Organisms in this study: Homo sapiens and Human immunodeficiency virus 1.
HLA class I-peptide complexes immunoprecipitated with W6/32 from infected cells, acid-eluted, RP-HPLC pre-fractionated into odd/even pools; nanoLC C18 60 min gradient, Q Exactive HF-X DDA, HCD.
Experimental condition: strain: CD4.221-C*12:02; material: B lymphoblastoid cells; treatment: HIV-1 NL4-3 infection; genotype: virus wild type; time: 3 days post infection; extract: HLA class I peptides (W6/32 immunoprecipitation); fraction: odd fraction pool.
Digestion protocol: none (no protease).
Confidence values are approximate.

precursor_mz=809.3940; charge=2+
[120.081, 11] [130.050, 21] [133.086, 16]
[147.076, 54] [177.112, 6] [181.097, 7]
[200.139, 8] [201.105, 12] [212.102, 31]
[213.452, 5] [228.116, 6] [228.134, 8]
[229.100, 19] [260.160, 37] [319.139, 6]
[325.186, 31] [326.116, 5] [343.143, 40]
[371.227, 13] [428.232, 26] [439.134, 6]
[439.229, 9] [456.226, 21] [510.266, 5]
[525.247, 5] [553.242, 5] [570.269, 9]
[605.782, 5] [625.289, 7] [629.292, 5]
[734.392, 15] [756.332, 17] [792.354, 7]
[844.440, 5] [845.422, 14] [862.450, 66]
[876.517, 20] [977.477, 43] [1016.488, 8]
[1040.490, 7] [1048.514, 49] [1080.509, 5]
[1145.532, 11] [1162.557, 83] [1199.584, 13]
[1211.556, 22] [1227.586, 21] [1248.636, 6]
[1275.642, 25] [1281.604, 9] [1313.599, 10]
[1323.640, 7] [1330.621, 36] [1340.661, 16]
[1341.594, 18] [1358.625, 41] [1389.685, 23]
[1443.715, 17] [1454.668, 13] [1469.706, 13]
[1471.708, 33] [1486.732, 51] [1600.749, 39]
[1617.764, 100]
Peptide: MPNLNADQRNGFIQ (very strong, 99%)
Modified residues: none
Molecular formula: C68H108N22O22S
Share of listed intensity explained: 74%
Observed mass: 1616.773 Da
Residues whose order the peaks leave open: N10-G11
Marked peaks: 147.076 y_1 | 260.160 y_2 | 734.392 y_6 | 862.450 y_7 | 977.477 y_8 | 1048.514 y_9 | 1162.557 y_10 | 1275.642 y_11 | 1389.685 y_12 | 1486.732 y_13 | 229.100 b_2 | 343.143 b_3 | 456.226 b_4 | 570.269 b_5 | 756.332 b_7 | 1040.490 b_9 | 1211.556 b_11 | 1358.625 b_12 | 1471.708 b_13 | 130.050 y_1-NH3 | 845.422 y_7-NH3 | 1145.532 y_10-NH3 | 1469.706 y_13-NH3 | 326.116 b_3-NH3 | 553.242 b_5-NH3 | 1341.594 b_12-NH3 | 1454.668 b_13-NH3 | 201.105 a_2 | 428.232 a_4 | 1330.621 a_12 | 1443.715 a_13 | 200.139 int(NL-CO) | 212.102 int(PN) | 228.134 int(NL) | 319.139 int(NGF) | 325.186 int(PNL) | 439.229 int(PNLN) | 510.266 int(PNLNA) | 625.289 int(PNLNAD) | 120.081 imm(F)